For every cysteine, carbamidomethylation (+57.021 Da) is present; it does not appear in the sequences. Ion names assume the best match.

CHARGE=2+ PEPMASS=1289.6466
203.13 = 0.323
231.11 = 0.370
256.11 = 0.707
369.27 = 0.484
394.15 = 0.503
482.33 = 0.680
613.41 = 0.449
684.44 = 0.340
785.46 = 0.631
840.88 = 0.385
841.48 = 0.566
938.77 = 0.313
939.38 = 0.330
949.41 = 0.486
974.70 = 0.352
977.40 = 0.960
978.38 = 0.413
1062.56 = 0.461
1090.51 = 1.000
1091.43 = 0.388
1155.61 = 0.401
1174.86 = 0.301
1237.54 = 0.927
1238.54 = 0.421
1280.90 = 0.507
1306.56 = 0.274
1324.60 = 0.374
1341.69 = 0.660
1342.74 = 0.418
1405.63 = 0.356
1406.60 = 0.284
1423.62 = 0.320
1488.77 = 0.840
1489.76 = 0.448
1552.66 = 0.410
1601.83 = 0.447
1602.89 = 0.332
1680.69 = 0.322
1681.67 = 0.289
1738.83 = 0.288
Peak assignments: {"256.11": "y2 +TK(+8)", "369.27": "y3 +L", "482.33": "y4 +L", "613.41": "y5 +M", "684.44": "y6 +A", "785.46": "y7 +T", "1155.61": "y10 +EQI", "1341.69": "y12 +SV", "1488.77": "y13 +F", "1601.83": "y14 +L", "1738.83": "y15 +H", "1174.86": "y20^2+", "231.11": "b2 +VM", "394.15": "b3 +Y", "977.40": "b8", "1090.51": "b9 +L", "1237.54": "b10 +F", "1324.60": "b11 +S", "1423.62": "b12 +V", "1552.66": "b13 +E", "1680.69": "b14 +Q", "840.88": "b14^2+", "1306.56": "b11-H2O", "1405.63": "b12-H2O", "203.13": "a2", "949.41": "a8", "1280.90": "parent-H2O^2+", "978.38": "b8 13C", "1091.43": "b9 13C", "1238.54": "b10 13C", "1342.74": "y12 13C", "1406.60": "b12-H2O 13C", "1489.76": "y13 13C", "1602.89": "y14 13C", "1681.67": "b14 13C"}
Potential peptides:
- VMYMGEEHLFSVEQITAMLLTK(+8) 0.99
PTMs: a heavy SILAC label on K22 | Molecular formula: C109[13C]6H184N24[15N]2O34S3 | Mass error: +0.5 ppm | Explained intensity: 89% | Bonds covered: 16 of 21 | From protein: Heat shock protein 105 kDa (HSPH1, Q92598) | Location: 103-124 | Species: Homo sapiens | Neutral mass: 2577.279 Da | Order taken from the database: V1-M2, M4-E7, T21-K22

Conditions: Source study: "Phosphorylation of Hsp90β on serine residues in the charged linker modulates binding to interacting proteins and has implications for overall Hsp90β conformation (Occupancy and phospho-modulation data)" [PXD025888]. The sample analysed here came from Homo sapiens. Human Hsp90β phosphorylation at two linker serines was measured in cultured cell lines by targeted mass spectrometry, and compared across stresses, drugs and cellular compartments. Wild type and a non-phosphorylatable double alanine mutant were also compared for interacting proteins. These spectra were measured on Orbitrap Fusion. Fragment tolerance: 0.5 m/z.